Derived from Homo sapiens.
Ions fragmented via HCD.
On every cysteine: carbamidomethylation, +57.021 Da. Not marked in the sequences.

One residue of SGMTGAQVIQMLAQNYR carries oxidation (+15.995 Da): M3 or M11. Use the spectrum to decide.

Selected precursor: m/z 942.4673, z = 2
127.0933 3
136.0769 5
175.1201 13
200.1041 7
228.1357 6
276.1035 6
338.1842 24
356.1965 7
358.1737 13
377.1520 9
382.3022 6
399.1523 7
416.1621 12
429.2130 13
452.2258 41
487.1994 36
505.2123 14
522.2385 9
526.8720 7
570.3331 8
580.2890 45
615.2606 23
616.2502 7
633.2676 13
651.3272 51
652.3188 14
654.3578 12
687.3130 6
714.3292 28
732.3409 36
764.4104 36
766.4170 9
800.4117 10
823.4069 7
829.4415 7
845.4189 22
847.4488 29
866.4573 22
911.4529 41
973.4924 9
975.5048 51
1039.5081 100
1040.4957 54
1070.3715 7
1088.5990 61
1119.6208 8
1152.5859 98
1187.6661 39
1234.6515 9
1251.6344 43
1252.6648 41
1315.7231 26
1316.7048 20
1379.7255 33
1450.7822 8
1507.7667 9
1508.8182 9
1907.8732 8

site: M11 | peptide: SGMTGAQVIQM[+15.9949]LAQNYR. Fits M11, not M3: y7 at 911.4529, y8 at 1039.5081 and y9 at 1152.5859.

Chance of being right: 0.99
Identified fragments: [(175.12, "y1"), (338.18, "y2"), (452.23, "y3"), (580.29, "y4"), (651.33, "y5"), (764.41, "y6"), (911.45, "y7"), (1039.51, "y8"), (1152.59, "y9"), (1379.73, "y11"), (1450.78, "y12"), (1507.77, "y13"), (276.10, "b3"), (377.15, "b4"), (505.21, "b6"), (633.27, "b7"), (732.34, "b8"), (845.42, "b9"), (973.49, "b10"), (847.45, "y7-CH4SO"), (975.50, "y8-CH4SO"), (1088.60, "y9-CH4SO"), (1187.67, "y10-CH4SO"), (1234.65, "y10-NH3"), (1315.72, "y11-CH4SO"), (416.16, "b5-H2O"), (487.20, "b6-H2O"), (615.26, "b7-H2O"), (616.25, "b7-NH3"), (714.33, "b8-H2O"), (200.10, "int. AQ"), (228.14, "int. QV"), (356.20, "int. GAQV"), (358.17, "int. TGAQ"), (136.08, "imm. Y")]